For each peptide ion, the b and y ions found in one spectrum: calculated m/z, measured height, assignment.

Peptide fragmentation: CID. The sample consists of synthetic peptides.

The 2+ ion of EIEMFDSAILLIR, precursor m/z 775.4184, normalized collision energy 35
243.134 : 5 b_2
288.203 : 35 y_2
372.177 : 15 b_3
401.287 : 64 y_3
503.217 : 9 b_4
514.371 : 99 y_4
524.313 : 1 y_9++
589.834 : 3 y_10++
627.455 : 53 y_5
650.285 : 17 b_5
654.355 : 16 y_11++
698.492 : 25 y_6
765.312 : 8 b_6
785.524 : 34 y_7
852.344 : 6 b_7
900.551 : 100 y_8
923.382 : 17 b_8
1036.466 : 35 b_9
1047.620 : 87 y_9
1149.550 : 26 b_10
1178.660 : 31 y_10
1262.634 : 23 b_11
1307.703 : 27 y_11
1375.718 : 17 b_12

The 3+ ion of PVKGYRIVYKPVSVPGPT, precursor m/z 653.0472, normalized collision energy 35
217.118 : 6 y_2
274.140 : 1 y_3
371.193 : 22 y_4
602.864 : 3 b_10++
700.924 : 2 b_12++
744.440 : 2 b_13++
788.448 : 2 y_14++
793.974 : 100 b_14++
814.493 : 1 b_7
816.959 : 8 y_15++
842.501 : 2 b_15++
871.012 : 17 b_16++
881.007 : 13 y_16++
881.509 : 4 y_9
913.562 : 3 b_8
919.538 : 2 b_17++
930.541 : 1 y_17++
1076.625 : 3 b_9

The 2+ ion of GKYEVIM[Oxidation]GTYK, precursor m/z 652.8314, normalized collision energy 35
186.124 : 6 b_2
310.176 : 7 y_2
349.187 : 16 b_3
411.224 : 2 y_3
468.245 : 19 y_4
478.230 : 15 b_4
560.273 : 7 y_9++
577.298 : 29 b_5
615.281 : 27 y_5
624.321 : 7 y_10++
690.382 : 15 b_6
728.365 : 60 y_6
827.433 : 47 y_7
837.417 : 11 b_7
894.439 : 2 b_8
956.476 : 52 y_8
995.487 : 7 b_9
1119.539 : 100 y_9
1158.550 : 10 b_10

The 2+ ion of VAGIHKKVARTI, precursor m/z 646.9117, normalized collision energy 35
228.134 : 11 b_3
341.218 : 7 b_4
389.251 : 5 y_3
408.277 : 10 y_7++
460.288 : 40 y_4
476.806 : 53 y_8++
478.277 : 39 b_5
530.841 : 35 b_10++
533.348 : 17 y_9++
559.356 : 71 y_5
561.859 : 35 y_10++
597.378 : 19 y_11++
606.372 : 40 b_6
687.451 : 100 y_6
734.467 : 12 b_7
815.546 : 100 y_7
833.536 : 18 b_8
904.573 : 7 b_9
952.605 : 57 y_8
1122.711 : 5 y_10

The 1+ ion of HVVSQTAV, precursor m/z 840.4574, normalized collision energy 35
237.135 : 3 b_2
290.171 : 2 y_3
336.203 : 12 b_3
423.235 : 6 b_4
505.262 : 3 y_5
551.294 : 26 b_5
604.330 : 8 y_6
652.341 : 38 b_6
723.378 : 100 b_7

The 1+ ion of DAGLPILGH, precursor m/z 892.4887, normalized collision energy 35
326.182 : 14 y_3
357.177 : 4 b_4
439.266 : 14 y_4
454.230 : 2 b_5
536.319 : 100 y_5
567.314 : 13 b_6
649.403 : 6 y_6
680.398 : 30 b_7
706.425 : 23 y_7
737.419 : 36 b_8
777.462 : 44 y_8

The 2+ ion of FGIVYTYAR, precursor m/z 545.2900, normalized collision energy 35
175.119 : 1 y_1
205.097 : 6 b_2
246.156 : 5 y_2
318.181 : 32 b_3
409.219 : 12 y_3
417.250 : 26 b_4
443.245 : 10 y_7++
510.267 : 27 y_4
580.313 : 11 b_5
673.330 : 100 y_5
681.361 : 4 b_6
772.399 : 70 y_6
844.424 : 3 b_7
885.483 : 8 y_7
915.461 : 2 b_8
942.504 : 4 y_8

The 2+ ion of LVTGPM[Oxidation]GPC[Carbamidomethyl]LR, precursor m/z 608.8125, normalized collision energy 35
213.160 : 3 b_2
314.207 : 3 b_3
371.229 : 1 b_4
423.702 : 8 y_7++
452.212 : 8 y_8++
502.736 : 100 y_9++
545.286 : 4 y_4
552.270 : 2 y_10++
602.308 : 6 y_5
672.339 : 1 b_7
846.396 : 10 y_7
903.418 : 13 y_8
1004.465 : 13 y_9
1042.506 : 1 b_10

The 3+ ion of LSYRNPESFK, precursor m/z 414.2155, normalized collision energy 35
201.123 : 9 b_2
304.158 : 21 y_5++
317.669 : 2 b_5++
381.213 : 9 y_3
430.717 : 4 b_7++
439.230 : 3 y_7++
510.256 : 2 y_4
520.762 : 100 y_8++
547.767 : 1 b_9++
564.278 : 47 y_9++
607.309 : 3 y_5
634.331 : 8 b_5

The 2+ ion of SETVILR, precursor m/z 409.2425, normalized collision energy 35
175.119 : 7 y_1
217.082 : 42 b_2
288.203 : 8 y_2
301.205 : 4 y_5++
318.130 : 11 b_3
401.287 : 100 y_3
417.198 : 4 b_4
500.355 : 16 y_4
530.282 : 5 b_5
601.403 : 83 y_5
643.366 : 3 b_6

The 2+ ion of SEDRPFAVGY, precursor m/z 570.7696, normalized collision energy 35
182.081 : 13 y_1
217.082 : 2 b_2
239.103 : 53 y_2
293.135 : 2 b_5++
332.109 : 1 b_3
338.171 : 12 y_3
409.208 : 4 y_4
451.722 : 22 b_8++
480.233 : 34 b_9++
488.210 : 8 b_4
653.329 : 6 y_6
732.331 : 7 b_6
803.368 : 27 b_7
809.430 : 2 y_7
902.437 : 100 b_8
924.457 : 5 y_8
959.458 : 20 b_9

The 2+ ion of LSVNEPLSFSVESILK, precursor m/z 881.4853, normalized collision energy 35
414.235 : 2 b_4
460.313 : 4 y_4
543.277 : 10 b_5
589.356 : 5 y_5
610.350 : 4 y_11++
640.330 : 7 b_6
674.872 : 2 y_12++
688.424 : 5 y_6
731.893 : 3 y_13++
753.414 : 5 b_7
775.456 : 14 y_7
781.427 : 12 y_14++
824.943 : 4 y_15++
840.446 : 4 b_8
922.524 : 12 y_8
987.515 : 4 b_9
1009.556 : 14 y_9
1074.547 : 2 b_10
1122.641 : 4 y_10
1173.615 : 1 b_11
1219.693 : 100 y_11
1302.658 : 2 b_12
1348.736 : 9 y_12
1462.779 : 8 y_13
1502.774 : 2 b_14
1615.858 : 2 b_15

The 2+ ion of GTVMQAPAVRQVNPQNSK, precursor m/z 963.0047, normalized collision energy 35
348.188 : 7 y_3
389.185 : 3 b_4
476.246 : 2 y_4
517.244 : 3 b_5
535.789 : 2 y_9++
570.303 : 11 b_11++
573.299 : 47 y_5
588.281 : 4 b_6
669.368 : 12 y_12++
676.859 : 2 b_13++
685.334 : 2 b_7
687.342 : 24 y_6
704.886 : 11 y_13++
725.385 : 3 b_14++
756.371 : 3 b_8
768.916 : 7 y_14++
786.410 : 5 y_7
789.414 : 3 b_15++
834.436 : 19 y_15++
846.436 : 6 b_16++
855.439 : 10 b_9
883.970 : 9 y_16++
889.952 : 8 b_17++
914.469 : 6 y_8
934.494 : 2 y_17++
1011.540 : 5 b_10
1070.570 : 17 y_9
1139.599 : 7 b_11
1169.639 : 7 y_10
1238.667 : 39 b_12
1240.676 : 6 y_11
1337.728 : 66 y_12
1352.710 : 100 b_13
1408.766 : 20 y_13
1536.824 : 5 y_14
1577.822 : 10 b_15
1691.865 : 2 b_16
1778.897 : 1 b_17